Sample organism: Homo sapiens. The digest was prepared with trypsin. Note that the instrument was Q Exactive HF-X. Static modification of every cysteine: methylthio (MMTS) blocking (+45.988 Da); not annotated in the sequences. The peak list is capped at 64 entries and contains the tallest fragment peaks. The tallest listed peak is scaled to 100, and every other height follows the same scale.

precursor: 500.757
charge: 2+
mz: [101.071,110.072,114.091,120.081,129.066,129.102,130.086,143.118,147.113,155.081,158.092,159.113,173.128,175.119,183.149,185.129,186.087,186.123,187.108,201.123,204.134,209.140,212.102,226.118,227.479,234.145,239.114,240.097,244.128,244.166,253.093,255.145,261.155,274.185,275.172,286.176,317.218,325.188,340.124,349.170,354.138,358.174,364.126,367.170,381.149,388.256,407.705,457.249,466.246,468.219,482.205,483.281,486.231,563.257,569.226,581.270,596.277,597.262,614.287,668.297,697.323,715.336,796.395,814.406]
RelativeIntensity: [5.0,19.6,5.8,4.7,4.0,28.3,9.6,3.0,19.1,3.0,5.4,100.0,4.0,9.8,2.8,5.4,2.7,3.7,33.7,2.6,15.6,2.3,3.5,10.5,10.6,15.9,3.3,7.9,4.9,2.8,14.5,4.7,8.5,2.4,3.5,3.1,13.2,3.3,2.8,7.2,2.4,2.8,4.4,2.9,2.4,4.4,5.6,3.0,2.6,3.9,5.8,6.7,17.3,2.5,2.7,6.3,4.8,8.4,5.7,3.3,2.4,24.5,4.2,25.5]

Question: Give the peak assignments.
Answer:
  147.113 y1 +K
  234.145 y2 +S
  349.170 y3 +D
  486.231 y4 +H
  614.287 y5 +Q
  715.336 y6 +T
  358.174 y6++
  814.406 y7 +V
  407.705 y7++
  187.108 b2 +SV
  286.176 b3 +V
  129.102 y1-H2O
  130.086 y1-NH3
  468.219 y4-H2O
  596.277 y5-H2O
  597.262 y5-NH3
  697.323 y6-H2O
  796.395 y7-H2O
  159.113 a2
  173.128 internal VT-CO
  201.123 internal VT
  253.093 internal HD
  340.124 internal HDS
  367.170 internal TQH
  381.149 internal QHD
  101.071 imm(Q)
  110.072 imm(H)

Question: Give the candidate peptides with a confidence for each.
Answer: SVVTQHDSK, 99%

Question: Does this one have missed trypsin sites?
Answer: None present.

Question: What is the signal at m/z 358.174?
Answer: It is y6++ at m/z 358.174: the last 6 residues (TQHDSK), charge 2+.

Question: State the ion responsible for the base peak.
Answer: The peak at m/z 159.113 is assigned to a2, which represents the first 2 residues (SV), charge 1+, minus CO.

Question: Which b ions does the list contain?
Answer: b2 and b3.